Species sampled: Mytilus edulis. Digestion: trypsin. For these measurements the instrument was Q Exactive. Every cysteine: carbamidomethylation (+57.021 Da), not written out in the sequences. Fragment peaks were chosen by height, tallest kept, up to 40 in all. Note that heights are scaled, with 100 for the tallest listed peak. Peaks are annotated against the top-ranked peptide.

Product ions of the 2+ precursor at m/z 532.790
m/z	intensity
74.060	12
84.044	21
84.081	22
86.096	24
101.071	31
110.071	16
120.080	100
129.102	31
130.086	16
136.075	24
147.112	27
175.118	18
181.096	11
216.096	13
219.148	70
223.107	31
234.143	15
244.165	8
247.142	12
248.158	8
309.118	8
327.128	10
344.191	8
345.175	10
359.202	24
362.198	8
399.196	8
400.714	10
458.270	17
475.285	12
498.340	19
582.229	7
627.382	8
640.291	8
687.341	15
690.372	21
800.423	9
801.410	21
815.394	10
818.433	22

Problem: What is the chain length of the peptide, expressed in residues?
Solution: 9 residues.

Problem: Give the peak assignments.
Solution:
y1 147.112
y2 234.143
y3 362.198
y4 475.285
y6 690.372
y7 818.433
b2 247.142
y1-18 129.102
y1-17 130.086
y3-18 344.191
y3-17 345.175
y7-18 800.423
y7-17 801.410
y7-18^2 400.714
a2 219.148
int QS 216.096
imm Q-17 84.044
imm K-17 84.081
imm L/I 86.096
imm Q 101.071
imm F 120.080

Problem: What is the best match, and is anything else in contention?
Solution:
  FVQSQLQSK (near certain, 99%)